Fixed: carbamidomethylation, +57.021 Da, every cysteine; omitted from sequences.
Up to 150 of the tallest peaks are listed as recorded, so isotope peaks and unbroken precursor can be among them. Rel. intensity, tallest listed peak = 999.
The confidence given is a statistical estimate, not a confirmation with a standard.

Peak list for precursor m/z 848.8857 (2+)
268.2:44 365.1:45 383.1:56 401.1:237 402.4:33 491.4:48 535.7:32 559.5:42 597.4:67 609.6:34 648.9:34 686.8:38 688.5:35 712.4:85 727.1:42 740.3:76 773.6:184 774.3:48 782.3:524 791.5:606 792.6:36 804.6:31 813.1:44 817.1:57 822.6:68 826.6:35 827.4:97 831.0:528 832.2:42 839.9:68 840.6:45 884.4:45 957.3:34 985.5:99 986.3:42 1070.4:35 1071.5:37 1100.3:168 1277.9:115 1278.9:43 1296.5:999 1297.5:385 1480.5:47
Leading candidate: EDASSHISGTDPVPSTP, probability 99%
Mods: none
Monoisotopic mass: 1695.7588 Da
Matched intensity: 66%
Backbone bonds with an ion: 9 of 16
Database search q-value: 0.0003
Peaks accounted for: 401.1 is y_4, 597.4 is y_6, 712.4 is y_7, 1070.4 is y_11, 740.3 is b_7, 827.4 is b_8, 884.4 is b_9, 985.5 is b_10, 1100.3 is b_11, 1296.5 is b_13, 1480.5 is b_15, 791.5 is b_16^2, 383.1 is y_4-H2O, 782.3 is b_16-H2O^2, 839.9 is prec-H2O^2, 1297.5 is b_13 isotope

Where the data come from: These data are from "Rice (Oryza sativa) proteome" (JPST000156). Origin (species): Oryza sativa. The proteins had been digested by trypsin. For these measurements the instrument was LTQ Orbitrap. Fragments were measured at unit resolution, so match them within 0.5 m/z.